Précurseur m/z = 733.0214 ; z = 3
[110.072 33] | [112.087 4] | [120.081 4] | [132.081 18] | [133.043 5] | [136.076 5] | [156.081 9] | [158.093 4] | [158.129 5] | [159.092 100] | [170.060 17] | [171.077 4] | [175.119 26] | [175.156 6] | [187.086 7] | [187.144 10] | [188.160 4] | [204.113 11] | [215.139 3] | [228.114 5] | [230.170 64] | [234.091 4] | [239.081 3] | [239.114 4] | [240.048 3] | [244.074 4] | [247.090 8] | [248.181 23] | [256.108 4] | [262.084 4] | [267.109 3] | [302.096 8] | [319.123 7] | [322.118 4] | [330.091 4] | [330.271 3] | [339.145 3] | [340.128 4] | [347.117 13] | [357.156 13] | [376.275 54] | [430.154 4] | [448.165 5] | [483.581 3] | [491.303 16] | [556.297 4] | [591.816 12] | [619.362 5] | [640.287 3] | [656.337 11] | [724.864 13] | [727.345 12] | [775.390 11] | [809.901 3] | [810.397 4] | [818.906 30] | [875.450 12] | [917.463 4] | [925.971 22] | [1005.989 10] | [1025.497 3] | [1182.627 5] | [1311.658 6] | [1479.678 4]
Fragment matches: imm(W) (159.092), cleaved tag (230.170), imm(H) (110.072), y12^2 (818.906), y1 (175.119), y14^2 (925.971), y10^2 (724.864), b2 (347.117), y8^2 (591.816), y13^2 (875.450), prec-NH3^3 (727.345), y9^2 (656.337), y11^2 (775.390), internal-TI-CO (187.144), y15^2 (1005.989), a2 (319.123), y9 (1311.658), imm(C(cam)) (133.043), b3 (448.165), y8 (1182.627), internal-C(+57.02)T-H2O (244.074), imm(F) (120.081), y1-NH3 (158.093), internal-TH (239.114), b3-H2O (430.154), internal-C(+57.02)T (262.084), imm(R-NH3) (112.087), y12-NH3^2 (810.397), y14-NH3^2 (917.463), internal-C(+57.02)T-CO (234.091), y7^2 (556.297), y12-H2O^2 (809.901), internal-HE (267.109), y5 (640.287), internal-TI (215.139)
Putative peptide: WC(+57.02)TISTHEANK(+229.16)C(+57.02)ASFR (confidence 0.99)
Error: +0.7 ppm | Bond coverage: 11 of 15 | Source protein: Serotransferrin (TF, Q29443) | Protein positions: 27-42 | Observed mass: 2196.042 Da | Residues the ladder does not order: N10-K11, C12-F15

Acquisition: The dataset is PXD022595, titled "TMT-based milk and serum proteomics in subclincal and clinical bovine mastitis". Species sampled: Bos taurus. Experimental condition: material: serum. Protease used: trypsin. These spectra were measured on Q Exactive.